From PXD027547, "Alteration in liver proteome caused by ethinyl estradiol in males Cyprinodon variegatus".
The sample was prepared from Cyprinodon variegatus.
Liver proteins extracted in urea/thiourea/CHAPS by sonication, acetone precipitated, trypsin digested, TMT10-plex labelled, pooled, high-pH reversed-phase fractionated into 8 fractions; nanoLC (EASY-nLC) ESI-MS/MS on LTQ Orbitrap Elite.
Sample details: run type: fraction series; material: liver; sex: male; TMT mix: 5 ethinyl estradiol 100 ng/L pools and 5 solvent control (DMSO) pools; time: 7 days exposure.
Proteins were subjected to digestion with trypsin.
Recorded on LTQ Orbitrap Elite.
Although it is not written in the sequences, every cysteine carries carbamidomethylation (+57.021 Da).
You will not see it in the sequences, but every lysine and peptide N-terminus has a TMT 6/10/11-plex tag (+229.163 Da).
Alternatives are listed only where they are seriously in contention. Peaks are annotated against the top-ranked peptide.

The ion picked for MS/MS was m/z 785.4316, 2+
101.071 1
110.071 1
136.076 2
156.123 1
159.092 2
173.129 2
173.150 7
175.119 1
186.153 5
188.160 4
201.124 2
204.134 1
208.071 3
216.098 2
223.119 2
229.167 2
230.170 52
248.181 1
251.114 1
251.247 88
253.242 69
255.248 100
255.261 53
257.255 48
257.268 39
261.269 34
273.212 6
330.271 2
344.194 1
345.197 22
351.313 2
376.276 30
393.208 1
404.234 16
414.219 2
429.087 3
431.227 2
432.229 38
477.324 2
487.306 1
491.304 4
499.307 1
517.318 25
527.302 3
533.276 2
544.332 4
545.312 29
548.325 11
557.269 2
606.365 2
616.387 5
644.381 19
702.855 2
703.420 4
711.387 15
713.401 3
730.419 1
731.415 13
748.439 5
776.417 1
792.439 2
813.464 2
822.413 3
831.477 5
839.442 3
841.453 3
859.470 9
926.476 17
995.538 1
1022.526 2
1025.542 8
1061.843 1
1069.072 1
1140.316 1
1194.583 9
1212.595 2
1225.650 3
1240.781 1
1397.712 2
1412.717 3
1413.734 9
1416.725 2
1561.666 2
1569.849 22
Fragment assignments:
- Imm-Q, 101.071
- Imm-Y, 136.076
- whole tag, 230.170
- b1, 345.197
- y1, 376.276
- a2, 404.234
- b2-H2O, 414.219
- b2, 432.229
- y2, 491.304
- a3, 517.318
- b3-H2O, 527.302
- b3, 545.312
- y3, 548.325
- a4, 616.387
- b4, 644.381
- a5, 703.420
- y4, 711.387
- b5-H2O, 713.401
- b5, 731.415
- precursor-H2O 2+, 776.417
- y5-NH3, 822.413
- a6, 831.477
- y5, 839.442
- b6-H2O, 841.453
- b6, 859.470
- y6, 926.476
- b7, 1022.526
- y7, 1025.542
- b9, 1194.583
- y9, 1225.650
- precursor, 1569.849
Top candidate: DSIVSQYGDK
Confidence: 0.99
Close rivals: -
Modifications: only the fixed ones
Mass error: +2.2 ppm
Bond coverage: 9 of 9
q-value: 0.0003
Measured neutral mass: 1568.849 Da
Order not shown by the fragments: none